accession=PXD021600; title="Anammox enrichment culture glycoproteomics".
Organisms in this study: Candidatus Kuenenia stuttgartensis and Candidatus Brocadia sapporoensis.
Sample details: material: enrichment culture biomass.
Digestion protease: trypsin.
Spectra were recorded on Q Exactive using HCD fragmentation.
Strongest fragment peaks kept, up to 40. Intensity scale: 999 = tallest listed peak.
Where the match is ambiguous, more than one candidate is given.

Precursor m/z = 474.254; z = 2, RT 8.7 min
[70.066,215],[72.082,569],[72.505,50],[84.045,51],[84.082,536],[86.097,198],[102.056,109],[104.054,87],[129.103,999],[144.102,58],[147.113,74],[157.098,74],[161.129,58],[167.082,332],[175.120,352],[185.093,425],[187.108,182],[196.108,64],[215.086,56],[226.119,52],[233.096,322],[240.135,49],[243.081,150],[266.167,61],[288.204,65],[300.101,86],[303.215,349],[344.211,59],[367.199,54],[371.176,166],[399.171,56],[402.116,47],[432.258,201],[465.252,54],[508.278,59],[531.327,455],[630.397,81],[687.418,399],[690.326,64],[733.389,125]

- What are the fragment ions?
  y1 175.120
y2 303.215
y3 432.258
y4 531.327
y4²⁺ 266.167
y5 630.397
y6 687.418
y6²⁺ 344.211
b2-H2O 243.081
b3-H2O 300.101
b4-H2O 399.171
a1 102.056
a2 233.096
parent-H2O²⁺ 465.252
internal-GV-CO 129.103
internal-GV 157.098
Imm-V 72.082
Imm-E-H2O 84.045
Imm-K-NH3 84.082
Imm-M 104.054

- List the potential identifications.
  EMGVVEKR
How sure: almost certain

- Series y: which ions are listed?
  y1, y2, y3, y4, y5 and y6.

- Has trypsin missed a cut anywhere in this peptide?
  1 found, after K7.